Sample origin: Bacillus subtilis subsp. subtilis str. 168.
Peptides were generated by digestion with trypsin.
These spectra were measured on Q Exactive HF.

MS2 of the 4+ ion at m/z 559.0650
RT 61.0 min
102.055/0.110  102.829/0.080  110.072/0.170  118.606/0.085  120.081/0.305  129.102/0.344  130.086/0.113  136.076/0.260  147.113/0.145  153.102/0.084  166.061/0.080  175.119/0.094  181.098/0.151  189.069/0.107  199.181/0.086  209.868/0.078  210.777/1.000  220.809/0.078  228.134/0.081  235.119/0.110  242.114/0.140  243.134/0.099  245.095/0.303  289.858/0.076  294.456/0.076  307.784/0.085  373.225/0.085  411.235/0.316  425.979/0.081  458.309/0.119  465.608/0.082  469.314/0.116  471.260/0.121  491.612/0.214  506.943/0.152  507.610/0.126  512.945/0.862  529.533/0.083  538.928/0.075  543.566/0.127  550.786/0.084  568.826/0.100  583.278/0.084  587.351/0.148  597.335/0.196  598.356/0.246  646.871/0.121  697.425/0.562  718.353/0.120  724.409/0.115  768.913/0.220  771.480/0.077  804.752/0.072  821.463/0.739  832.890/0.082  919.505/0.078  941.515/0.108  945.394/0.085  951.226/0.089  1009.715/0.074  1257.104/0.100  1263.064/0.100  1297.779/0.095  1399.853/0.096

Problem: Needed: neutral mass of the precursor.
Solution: By the relation M = (m/z − 1.00728) × 4, M is 2232.231 Da.

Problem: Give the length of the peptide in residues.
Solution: Residue count: 20.

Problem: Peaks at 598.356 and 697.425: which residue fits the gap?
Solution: The step is 99.069; valine (V) has residue mass 99.068 and matches it.

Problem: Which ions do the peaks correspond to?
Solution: {"immonium E": 102.055, "immonium H": 110.072, "y(1)": 175.119, "int NL": 228.134, "int PH": 235.119, "int IE": 243.134, "int PM[Oxidation]": 245.095, "y(7)(2+)": 411.235, "y(4)": 458.309, "b(4)": 469.314, "b(8)(2+)": 471.260, "y(14)(3+)": 512.945, "y(10)(2+)": 568.826, "y(5)": 587.351, "y(11)(2+)": 597.335, "b(5)": 598.356, "y(12)(2+)": 646.871, "b(6)": 697.425, "y(6)": 724.409, "y(14)(2+)": 768.913, "y(7)": 821.463, "b(8)": 941.515}

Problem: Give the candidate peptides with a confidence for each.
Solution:
#1 KNLIEVPM[Oxidation]VGTTIPHEIIGR (prob. 99%)

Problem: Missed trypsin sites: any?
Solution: Number missed: 1, directly after K1.

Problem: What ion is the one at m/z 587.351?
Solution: It is y(5) at m/z 587.351: the last 5 residues (EIIGR), charge 1+.